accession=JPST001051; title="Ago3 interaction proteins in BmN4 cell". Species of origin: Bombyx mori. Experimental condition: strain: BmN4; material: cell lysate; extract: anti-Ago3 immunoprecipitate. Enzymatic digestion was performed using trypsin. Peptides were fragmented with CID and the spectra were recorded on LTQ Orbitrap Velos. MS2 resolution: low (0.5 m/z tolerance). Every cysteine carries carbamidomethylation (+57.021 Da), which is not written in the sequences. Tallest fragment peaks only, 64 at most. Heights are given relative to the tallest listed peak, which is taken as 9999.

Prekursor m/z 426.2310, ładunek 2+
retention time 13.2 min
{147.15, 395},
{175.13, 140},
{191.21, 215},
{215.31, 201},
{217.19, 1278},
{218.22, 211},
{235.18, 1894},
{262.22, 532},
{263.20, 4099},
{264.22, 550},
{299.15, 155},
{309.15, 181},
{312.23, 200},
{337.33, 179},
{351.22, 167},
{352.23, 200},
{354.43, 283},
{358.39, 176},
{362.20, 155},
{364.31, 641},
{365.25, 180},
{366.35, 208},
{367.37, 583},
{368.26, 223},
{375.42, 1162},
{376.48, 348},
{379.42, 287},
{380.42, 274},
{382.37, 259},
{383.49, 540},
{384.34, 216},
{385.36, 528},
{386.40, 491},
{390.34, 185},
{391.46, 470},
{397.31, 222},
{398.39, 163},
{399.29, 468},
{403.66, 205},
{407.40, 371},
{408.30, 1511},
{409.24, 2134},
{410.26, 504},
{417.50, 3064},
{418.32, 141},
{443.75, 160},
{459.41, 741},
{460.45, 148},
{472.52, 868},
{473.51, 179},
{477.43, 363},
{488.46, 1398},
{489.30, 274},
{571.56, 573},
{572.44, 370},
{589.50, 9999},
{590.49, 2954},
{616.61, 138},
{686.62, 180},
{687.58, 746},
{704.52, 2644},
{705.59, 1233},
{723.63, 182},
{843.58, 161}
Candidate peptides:
1. FDTLLDK (0.99)
Modifications: none
Molecular formula: C39H62N8O13
Calculated monoisotopic mass: 850.4436 Da
Error: +4.5 ppm
Backbone bonds with an ion: 6 of 6
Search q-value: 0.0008
Precursor neutral mass: 850.447 Da
Annotation:
{147.15, 395} (y1),
{175.13, 140} (none),
{191.21, 215} (none),
{215.31, 201} (none),
{217.19, 1278} (none),
{218.22, 211} (none),
{235.18, 1894} (a2),
{262.22, 532} (y2),
{263.20, 4099} (b2),
{264.22, 550} (none),
{299.15, 155} (none),
{309.15, 181} (none),
{312.23, 200} (none),
{337.33, 179} (none),
{351.22, 167} (none),
{352.23, 200} (none),
{354.43, 283} (none),
{358.39, 176} (none),
{362.20, 155} (none),
{364.31, 641} (b3),
{365.25, 180} (b3 iso1),
{366.35, 208} (none),
{367.37, 583} (none),
{368.26, 223} (none),
{375.42, 1162} (y3),
{376.48, 348} (y3 iso1),
{379.42, 287} (none),
{380.42, 274} (none),
{382.37, 259} (none),
{383.49, 540} (none),
{384.34, 216} (none),
{385.36, 528} (none),
{386.40, 491} (none),
{390.34, 185} (none),
{391.46, 470} (none),
{397.31, 222} (none),
{398.39, 163} (none),
{399.29, 468} (none),
{403.66, 205} (none),
{407.40, 371} (none),
{408.30, 1511} (none),
{409.24, 2134} (none),
{410.26, 504} (none),
{417.50, 3064} (prec-H2O^2),
{418.32, 141} (none),
{443.75, 160} (none),
{459.41, 741} (b4-H2O),
{460.45, 148} (b4-H2O iso1),
{472.52, 868} (none),
{473.51, 179} (none),
{477.43, 363} (b4),
{488.46, 1398} (y4),
{489.30, 274} (y4 iso1),
{571.56, 573} (y5-H2O),
{572.44, 370} (none),
{589.50, 9999} (y5),
{590.49, 2954} (b5),
{616.61, 138} (none),
{686.62, 180} (none),
{687.58, 746} (none),
{704.52, 2644} (y6),
{705.59, 1233} (y6 iso1),
{723.63, 182} (none),
{843.58, 161} (none)